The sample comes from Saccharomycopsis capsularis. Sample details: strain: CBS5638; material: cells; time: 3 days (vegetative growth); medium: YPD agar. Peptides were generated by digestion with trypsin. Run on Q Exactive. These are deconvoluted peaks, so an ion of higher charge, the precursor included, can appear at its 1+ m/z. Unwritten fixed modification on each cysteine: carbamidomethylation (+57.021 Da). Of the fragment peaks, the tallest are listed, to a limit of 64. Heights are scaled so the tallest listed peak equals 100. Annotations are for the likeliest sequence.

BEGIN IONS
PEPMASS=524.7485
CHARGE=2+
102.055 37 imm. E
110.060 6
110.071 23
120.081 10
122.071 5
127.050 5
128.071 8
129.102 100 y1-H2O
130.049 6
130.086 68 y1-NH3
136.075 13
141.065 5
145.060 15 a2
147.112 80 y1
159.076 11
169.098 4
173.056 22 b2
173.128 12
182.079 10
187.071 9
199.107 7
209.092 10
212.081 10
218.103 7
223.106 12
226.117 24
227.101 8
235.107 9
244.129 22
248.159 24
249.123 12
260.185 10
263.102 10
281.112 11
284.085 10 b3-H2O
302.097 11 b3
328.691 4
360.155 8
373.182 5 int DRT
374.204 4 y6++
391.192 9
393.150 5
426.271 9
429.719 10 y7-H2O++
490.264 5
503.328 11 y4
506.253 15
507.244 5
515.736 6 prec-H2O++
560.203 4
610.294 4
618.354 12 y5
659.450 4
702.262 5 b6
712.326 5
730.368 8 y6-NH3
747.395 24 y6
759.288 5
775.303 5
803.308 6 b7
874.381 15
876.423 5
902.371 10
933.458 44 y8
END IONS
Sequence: DGEEDRTVK
Conf.: very strong, 99%
Mods: none | Chemical formula: C41H69N13O19 | Mass error: -0.8 ppm | Matched intensity: 53% | Cleavages seen: 8 of 8 | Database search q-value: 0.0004 | Observed mass: 1047.482 Da